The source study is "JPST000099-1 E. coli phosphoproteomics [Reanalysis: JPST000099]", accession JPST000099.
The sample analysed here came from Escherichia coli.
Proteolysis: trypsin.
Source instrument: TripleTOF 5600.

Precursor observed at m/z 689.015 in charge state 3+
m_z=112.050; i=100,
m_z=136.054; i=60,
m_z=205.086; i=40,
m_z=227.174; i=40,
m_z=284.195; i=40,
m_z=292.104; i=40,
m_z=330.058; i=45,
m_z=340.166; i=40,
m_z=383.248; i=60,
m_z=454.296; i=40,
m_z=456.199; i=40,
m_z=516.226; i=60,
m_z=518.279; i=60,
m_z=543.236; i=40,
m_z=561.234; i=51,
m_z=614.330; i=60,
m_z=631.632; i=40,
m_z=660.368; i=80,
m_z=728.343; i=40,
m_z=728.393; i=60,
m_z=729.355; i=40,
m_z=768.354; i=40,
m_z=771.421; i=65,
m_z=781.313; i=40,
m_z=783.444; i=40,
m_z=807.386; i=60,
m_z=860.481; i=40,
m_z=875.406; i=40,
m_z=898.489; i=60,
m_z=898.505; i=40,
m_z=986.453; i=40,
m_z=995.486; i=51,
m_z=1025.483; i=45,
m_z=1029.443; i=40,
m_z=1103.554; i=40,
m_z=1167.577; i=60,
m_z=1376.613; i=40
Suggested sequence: [Carbamidomethyl]-IIVAC[Carbamidomethyl]GGAVATSTM[Oxidation]AAEEIK 0.40
Measured neutral mass: 2064.023 Da
Interpreted peaks: 660.368 is y6 | 518.279 is y4 | 614.330 is b5 | 807.386 is y7 | 898.489 is b9 | 1167.577 is y11 | 995.486 is y9 | 284.195 is b2 | 454.296 is b4 | 1103.554 is y11-CH4SO